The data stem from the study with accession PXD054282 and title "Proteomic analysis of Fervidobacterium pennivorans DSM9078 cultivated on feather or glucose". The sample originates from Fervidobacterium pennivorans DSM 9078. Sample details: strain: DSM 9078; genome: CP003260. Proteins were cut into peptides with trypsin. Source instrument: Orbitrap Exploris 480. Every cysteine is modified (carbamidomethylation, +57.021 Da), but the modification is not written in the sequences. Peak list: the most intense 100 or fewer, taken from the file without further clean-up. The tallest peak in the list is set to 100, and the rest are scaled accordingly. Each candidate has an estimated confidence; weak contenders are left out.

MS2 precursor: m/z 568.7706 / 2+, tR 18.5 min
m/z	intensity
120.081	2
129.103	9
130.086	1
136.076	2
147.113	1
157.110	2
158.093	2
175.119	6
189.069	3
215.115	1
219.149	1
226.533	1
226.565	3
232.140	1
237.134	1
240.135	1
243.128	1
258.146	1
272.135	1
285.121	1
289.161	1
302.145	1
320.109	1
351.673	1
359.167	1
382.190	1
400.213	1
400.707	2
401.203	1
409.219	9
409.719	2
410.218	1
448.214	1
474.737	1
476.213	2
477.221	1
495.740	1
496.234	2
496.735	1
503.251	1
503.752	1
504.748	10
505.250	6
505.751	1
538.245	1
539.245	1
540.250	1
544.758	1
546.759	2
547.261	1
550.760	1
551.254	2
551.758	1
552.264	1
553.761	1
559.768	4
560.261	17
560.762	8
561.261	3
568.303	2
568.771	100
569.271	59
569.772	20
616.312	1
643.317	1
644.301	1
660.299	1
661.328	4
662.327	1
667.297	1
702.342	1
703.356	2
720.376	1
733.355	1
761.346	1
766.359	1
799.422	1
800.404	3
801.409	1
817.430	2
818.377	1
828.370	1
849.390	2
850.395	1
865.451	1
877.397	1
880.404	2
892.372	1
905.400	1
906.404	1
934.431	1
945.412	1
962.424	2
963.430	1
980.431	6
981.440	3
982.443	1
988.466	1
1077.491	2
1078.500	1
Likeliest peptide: RMGMPSTGSGR
Chance of being right: 99%
Precursor error: +3.5 ppm | Cleavages seen: 8 of 10 | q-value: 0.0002 | Taxon: Fervidobacterium pennivorans
Fragment annotation:
- 157.11: y1-18
- 158.09: y1-17
- 175.12: y1
- 215.12: y2-17
- 232.14: y2
- 302.15: y3-17
- 320.11: internal-MGM
- 359.17: y4-17
- 448.21: a4
- 476.21: b4
- 559.77: precursor-18^2+
- 560.26: precursor-17^2+
- 560.76: precursor-17^2+ isotope
- 561.26: precursor-17^2+ 2nd isotope
- 568.77: precursor^2+
- 569.27: precursor^2+ isotope
- 569.77: precursor^2+ 2nd isotope
- 643.32: y7-18
- 644.30: y7-17
- 660.30: b6
- 661.33: y7
- 662.33: y7 isotope
- 733.36: a7
- 761.35: b7
- 818.38: b8
- 849.39: y9
- 850.40: y9 isotope
- 905.40: b9
- 906.40: b9 isotope
- 934.43: a10
- 962.42: b10
- 963.43: b10 isotope
- 980.43: y10
- 981.44: y10 isotope
- 982.44: y10 2nd isotope